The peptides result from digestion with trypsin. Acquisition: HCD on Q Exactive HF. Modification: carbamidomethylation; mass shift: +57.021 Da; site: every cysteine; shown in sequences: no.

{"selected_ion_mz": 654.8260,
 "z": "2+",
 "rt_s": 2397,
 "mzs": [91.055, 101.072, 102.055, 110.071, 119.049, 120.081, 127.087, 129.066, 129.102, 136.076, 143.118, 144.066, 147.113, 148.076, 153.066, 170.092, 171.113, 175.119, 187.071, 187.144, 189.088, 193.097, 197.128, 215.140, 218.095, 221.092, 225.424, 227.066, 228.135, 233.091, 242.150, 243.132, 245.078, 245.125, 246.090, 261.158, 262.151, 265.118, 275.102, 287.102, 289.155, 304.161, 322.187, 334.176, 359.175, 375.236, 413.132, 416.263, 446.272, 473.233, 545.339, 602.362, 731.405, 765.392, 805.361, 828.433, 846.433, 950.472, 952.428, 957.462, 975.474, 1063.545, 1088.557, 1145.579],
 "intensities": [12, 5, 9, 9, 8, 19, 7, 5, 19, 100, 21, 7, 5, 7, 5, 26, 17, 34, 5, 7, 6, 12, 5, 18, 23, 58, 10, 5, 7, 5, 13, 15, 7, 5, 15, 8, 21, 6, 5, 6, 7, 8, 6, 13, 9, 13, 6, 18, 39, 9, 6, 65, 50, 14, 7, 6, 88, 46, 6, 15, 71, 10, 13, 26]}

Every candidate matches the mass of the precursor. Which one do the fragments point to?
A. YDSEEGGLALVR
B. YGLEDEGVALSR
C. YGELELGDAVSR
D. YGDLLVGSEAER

B fits best.

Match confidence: 0.99
Annotation:
imm Y: 136.076
y8: 846.433
y9: 975.474
y6: 602.362
b2: 221.092
y7: 731.405
y4: 446.272
y1: 175.119
y11: 1145.579
int. GL-CO: 143.118
y2: 262.151
int. LE-CO: 215.140
int. GL: 171.113
y9-H2O: 957.462
int. LE: 243.132
y3: 375.236
y10: 1088.557
b3: 334.176
a2: 193.097
imm E: 102.055
int. GVA: 228.135
int. ED: 245.078
y5: 545.339
int. ED-H2O: 227.066
y2-NH3: 245.125
int. EG: 187.071